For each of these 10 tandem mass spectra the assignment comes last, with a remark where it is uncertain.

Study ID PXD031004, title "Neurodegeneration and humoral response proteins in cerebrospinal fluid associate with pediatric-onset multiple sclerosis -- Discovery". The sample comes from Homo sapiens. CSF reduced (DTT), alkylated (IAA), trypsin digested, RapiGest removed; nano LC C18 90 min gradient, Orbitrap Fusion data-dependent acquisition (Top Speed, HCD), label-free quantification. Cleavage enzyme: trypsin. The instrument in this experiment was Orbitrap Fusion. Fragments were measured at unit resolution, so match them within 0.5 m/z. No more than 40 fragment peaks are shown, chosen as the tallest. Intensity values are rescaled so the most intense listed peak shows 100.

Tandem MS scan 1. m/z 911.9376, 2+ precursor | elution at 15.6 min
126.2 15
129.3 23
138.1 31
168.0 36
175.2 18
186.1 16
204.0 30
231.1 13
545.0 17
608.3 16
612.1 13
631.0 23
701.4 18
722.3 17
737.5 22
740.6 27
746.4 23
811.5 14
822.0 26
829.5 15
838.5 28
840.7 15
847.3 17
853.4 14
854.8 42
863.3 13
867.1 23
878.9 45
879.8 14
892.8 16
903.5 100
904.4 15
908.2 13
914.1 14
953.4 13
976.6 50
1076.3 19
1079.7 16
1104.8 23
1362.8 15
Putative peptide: DSQ[Deamidated]EEEKTEALTSAKR
Confidence in the match: low, 55%
Peak annotations: 175.2 = y1 or a2, 701.4 = b6-H2O, 737.5 = y13-H2O 2+, 746.4 = y7, 829.5 = b7-H2O, 847.3 = b7, 854.8 = y15 2+, 976.6 = y9, 1104.8 = y10, 1362.8 = y12

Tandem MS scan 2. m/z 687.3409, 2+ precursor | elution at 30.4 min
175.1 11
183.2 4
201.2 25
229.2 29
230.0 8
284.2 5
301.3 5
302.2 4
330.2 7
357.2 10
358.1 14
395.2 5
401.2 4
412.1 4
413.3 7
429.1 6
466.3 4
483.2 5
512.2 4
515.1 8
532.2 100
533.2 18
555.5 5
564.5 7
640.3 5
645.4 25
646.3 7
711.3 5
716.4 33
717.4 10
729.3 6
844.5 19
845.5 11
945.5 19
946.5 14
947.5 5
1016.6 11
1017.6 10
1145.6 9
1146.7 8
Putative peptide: VEQ[Deamidated]ATQAIPMER
Confidence in the match: high, 95%
Formula: C57H96N16O21S
Peak annotations: 175.1 = y1, 201.2 = a2, 229.2 = b2, 330.2 = a3, 358.1 = b3, 401.2 = a4, 412.1 = b4-NH3, 429.1 = b4, 512.2 = b5-H2O, 532.2 = y4, 533.2 = y4 13C, 564.5 = y10-H2O 2+, 640.3 = b6-H2O, 645.4 = y5, 646.3 = y5 13C, 711.3 = b7-H2O, 716.4 = y6, 717.4 = y6 13C, 729.3 = b7, 844.5 = y7, 845.5 = y7 13C, 945.5 = y8, 946.5 = y8 13C, 1016.6 = y9, 1145.6 = y10, 1146.7 = y10 13C

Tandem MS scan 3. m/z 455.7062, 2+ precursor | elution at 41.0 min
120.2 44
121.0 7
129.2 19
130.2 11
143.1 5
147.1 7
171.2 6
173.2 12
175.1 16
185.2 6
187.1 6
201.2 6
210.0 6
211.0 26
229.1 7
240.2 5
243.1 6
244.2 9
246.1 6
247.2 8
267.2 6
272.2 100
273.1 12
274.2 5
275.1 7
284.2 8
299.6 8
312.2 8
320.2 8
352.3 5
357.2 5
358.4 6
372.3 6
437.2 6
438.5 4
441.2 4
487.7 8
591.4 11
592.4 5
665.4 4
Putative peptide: DGFFGN[Deamidated]PR
Confidence in the match: high, 95%
Formula: C41H55N11O13
Peak annotations: 120.2 = imm F, 173.2 = b2, 175.1 = y1, 272.2 = y2, 320.2 = b3, 591.4 = y5, 592.4 = y5 13C

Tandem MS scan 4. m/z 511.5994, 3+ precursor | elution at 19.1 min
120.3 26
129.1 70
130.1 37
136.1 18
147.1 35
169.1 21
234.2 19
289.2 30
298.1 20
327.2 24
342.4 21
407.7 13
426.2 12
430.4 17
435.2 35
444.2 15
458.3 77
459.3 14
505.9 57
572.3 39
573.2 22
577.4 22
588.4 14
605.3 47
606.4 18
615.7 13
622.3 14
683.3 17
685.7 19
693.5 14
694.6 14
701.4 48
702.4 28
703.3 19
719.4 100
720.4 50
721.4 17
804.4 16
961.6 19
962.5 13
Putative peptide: RLGMFNIQ[Deamidated]HC[Carbamidomethyl]KK
Confidence in the match: high, 95%
Formula: C66H109N21O17S2
Peak annotations: 129.1 = a1 or y1-H2O, 147.1 = y1, 327.2 = b3, 407.7 = y6 2+ or b7-H2O 2+, 435.2 = y3, 458.3 = b4, 459.3 = b4 13C, 505.9 = parent-H2O 3+, 572.3 = y4, 577.4 = a5, 605.3 = b5, 606.4 = b5 13C, 683.3 = y5-H2O, 701.4 = y5, 702.4 = y5 13C, 719.4 = b6, 720.4 = b6 13C, 961.6 = b8, 962.5 = b8 13C

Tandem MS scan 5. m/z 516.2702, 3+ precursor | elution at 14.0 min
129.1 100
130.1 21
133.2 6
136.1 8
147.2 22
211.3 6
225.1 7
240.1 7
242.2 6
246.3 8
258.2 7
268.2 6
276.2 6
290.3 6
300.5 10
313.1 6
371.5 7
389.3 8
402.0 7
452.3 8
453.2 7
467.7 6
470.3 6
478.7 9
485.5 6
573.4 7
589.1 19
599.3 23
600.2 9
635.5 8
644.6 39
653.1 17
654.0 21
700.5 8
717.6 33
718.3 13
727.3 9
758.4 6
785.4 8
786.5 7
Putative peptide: LKEC[Carbamidomethyl]C[Carbamidomethyl]EKPLLEK
Confidence in the match: high, 90%
Formula: C66H115N17O21S2
Peak annotations: 129.1 = y1-H2O, 147.2 = y1, 225.1 = b2-NH3, 242.2 = b2, 258.2 = y2-H2O, 276.2 = y2, 300.5 = y5 2+, 389.3 = y3, 478.7 = y11 3+, 589.1 = y9 2+, 599.3 = y5, 600.2 = y5 13C, 644.6 = y10-H2O 2+, 653.1 = y10 2+, 717.6 = y11 2+, 727.3 = y6

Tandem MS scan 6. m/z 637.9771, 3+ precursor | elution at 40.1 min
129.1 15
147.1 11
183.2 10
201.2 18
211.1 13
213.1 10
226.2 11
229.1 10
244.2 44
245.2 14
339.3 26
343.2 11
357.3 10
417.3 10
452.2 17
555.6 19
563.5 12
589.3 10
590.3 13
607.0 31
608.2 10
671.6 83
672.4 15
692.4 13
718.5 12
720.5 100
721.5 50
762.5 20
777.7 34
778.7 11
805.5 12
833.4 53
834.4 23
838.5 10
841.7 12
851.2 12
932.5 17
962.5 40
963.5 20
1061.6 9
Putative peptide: KDGEM[Oxidation]DRNFDTLDLPK via the M+2 peak
Confidence in the match: low, 60%
Alternatives: KDGEM[Oxidation]DRN[Deamidated]FDTLDLPK via the M+1 peak - very low, 20%
Deamidation and a 13C precursor both add about 1 Da.
Peak annotations for the leading candidate: 129.1 = y1-H2O, 147.1 = y1, 226.2 = y2-H2O or b2-H2O, 244.2 = y2 or b2, 339.3 = y3-H2O, 357.3 = y3, 555.6 = b9 2+, 692.4 = b6, 777.7 = b13 2+, 805.5 = y13 2+, 833.4 = b14 2+ or y14 2+, 962.5 = b8, 963.5 = b8 13C

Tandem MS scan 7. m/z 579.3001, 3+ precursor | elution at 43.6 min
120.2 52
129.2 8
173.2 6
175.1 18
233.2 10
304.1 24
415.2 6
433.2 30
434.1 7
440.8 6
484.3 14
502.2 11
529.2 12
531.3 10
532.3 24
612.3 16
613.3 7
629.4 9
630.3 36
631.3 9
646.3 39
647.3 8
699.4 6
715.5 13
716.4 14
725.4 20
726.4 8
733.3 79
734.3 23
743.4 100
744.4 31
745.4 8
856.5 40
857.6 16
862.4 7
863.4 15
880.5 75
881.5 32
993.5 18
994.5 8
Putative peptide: KIDGDTIIFSNVQ[Deamidated]ER
Confidence in the match: very high, 98%
Formula: C75H122N20O27
Peak annotations: 120.2 = imm F, 175.1 = y1, 304.1 = y2, 415.2 = y3-H2O, 433.2 = y3, 434.1 = y3 13C, 440.8 = y7 2+, 502.2 = b9 2+, 529.2 = b5, 532.3 = y4, 612.3 = b6-H2O, 629.4 = y5-NH3, 630.3 = b6, 631.3 = b6 13C, 646.3 = y5, 647.3 = y5 13C, 725.4 = b7-H2O, 733.3 = y6, 734.3 = y6 13C, 743.4 = b7, 744.4 = b7 13C, 856.5 = b8, 857.6 = b8 13C, 862.4 = y7-H2O, 863.4 = y7-NH3, 880.5 = y7, 881.5 = y7 13C, 993.5 = y8, 994.5 = y8 13C

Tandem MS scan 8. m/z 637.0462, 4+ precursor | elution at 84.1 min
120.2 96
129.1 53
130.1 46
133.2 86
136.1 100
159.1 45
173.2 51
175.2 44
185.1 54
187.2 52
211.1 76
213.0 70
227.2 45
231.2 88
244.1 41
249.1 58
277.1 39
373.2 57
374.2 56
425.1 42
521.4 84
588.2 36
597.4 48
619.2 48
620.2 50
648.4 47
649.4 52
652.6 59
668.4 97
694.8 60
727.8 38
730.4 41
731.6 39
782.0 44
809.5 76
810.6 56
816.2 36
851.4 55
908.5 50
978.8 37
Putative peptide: KDM[Oxidation]NDTLTSALMGAC[Carbamidomethyl]VTASAMPSR via the M+1 peak
Confidence in the match: very low, 15%
Alternatives: KDMNDTLTSALM[Oxidation]GAC[Carbamidomethyl]VTASAMPSR via the M+1 peak - very low, 10%
The site of the modification is ambiguous.
Peak annotations for the leading candidate: 175.2 = y1, 244.1 = b2, 620.2 = b5, 648.4 = y6

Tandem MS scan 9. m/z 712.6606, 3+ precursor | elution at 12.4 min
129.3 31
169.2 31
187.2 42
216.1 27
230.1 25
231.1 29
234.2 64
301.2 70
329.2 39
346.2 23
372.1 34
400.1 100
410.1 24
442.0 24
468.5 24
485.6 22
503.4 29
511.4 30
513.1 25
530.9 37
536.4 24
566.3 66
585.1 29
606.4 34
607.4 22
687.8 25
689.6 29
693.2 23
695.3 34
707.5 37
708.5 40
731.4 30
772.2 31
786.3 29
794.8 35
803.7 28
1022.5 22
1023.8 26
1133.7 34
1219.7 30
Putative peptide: VDNALQSGNSQESVTEQDSK
Confidence in the match: high, 90%
Formula: C84H138N26O39
Peak annotations: 129.3 = y1-H2O, 187.2 = a2, 216.1 = y2-H2O, 234.2 = y2, 301.2 = a3, 329.2 = b3, 400.1 = b4, 513.1 = b5, 606.4 = y5, 707.5 = y6, 803.7 = y15-H2O 2+, 1022.5 = y9

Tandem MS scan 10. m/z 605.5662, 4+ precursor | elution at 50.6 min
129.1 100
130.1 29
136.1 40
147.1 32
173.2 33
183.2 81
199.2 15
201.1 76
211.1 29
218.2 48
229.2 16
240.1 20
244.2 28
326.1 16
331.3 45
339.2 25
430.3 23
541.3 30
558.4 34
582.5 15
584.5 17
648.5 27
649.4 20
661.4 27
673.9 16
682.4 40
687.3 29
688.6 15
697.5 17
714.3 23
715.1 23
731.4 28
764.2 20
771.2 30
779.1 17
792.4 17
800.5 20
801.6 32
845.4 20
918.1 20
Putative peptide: EVDLKDYEDQQKQLEQVIAK
Confidence in the match: high, 90%
Formula: C105H171N27O38
Peak annotations: 129.1 = y1-H2O, 136.1 = imm Y, 147.1 = y1, 201.1 = a2, 211.1 = b2-H2O, 218.2 = y2, 229.2 = b2, 326.1 = b3-H2O, 331.3 = y3, 430.3 = y4, 558.4 = y5, 682.4 = b11 2+ or b6-H2O, 687.3 = y6, 714.3 = y12 2+, 764.2 = y19 3+, 779.1 = y13 2+, 800.5 = y7, 845.4 = b7-H2O, 918.1 = y15 2+